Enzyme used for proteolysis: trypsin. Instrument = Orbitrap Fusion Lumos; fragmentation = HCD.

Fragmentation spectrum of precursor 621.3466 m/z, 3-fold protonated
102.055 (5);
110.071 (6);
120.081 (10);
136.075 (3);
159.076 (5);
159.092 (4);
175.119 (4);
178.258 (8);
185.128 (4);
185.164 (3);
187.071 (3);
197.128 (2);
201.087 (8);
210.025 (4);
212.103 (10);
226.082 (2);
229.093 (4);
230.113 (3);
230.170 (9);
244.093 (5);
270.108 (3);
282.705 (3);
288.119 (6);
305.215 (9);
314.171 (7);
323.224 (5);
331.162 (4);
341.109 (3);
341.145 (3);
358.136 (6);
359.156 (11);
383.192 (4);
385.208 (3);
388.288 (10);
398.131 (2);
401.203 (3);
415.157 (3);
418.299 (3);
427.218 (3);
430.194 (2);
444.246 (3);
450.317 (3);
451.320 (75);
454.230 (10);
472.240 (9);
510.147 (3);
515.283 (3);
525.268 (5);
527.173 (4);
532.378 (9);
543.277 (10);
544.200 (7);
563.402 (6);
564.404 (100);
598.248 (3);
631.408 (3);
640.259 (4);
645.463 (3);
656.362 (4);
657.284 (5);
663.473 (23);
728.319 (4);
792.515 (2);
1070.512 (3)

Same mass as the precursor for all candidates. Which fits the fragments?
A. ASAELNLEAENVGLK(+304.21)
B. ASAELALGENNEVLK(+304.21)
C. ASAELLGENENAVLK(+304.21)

B

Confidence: 99%
Labelled peaks:
  451.320 y1 +K(+304.21)
  564.404 y2 +L
  282.705 y2²⁺
  663.473 y3 +V
  792.515 y4 +E
  159.076 b2 +AS
  230.113 b3 +A
  359.156 b4 +E
  472.240 b5 +L
  543.277 b6 +A
  656.362 b7 +L
  1070.512 b11
  645.463 y3-H2O
  212.103 b3-H2O
  341.145 b4-H2O
  454.230 b5-H2O
  525.268 b6-H2O
  331.162 a4
  444.246 a5
  515.283 a6
  185.128 int(LA)
  187.071 int(GE)
  201.087 int(AE)
  226.082 int(EN-H2O)
  229.093 int(NN)
  244.093 int(EN)
  270.108 int(SAE-H2O)
  288.119 int(SAE)
  314.171 int(AEL)
  358.136 int(ENN)
  385.208 int(AELA)
  401.203 int(SAEL)
  415.157 int(GENN)
  102.055 E immonium
  305.215 cleaved tag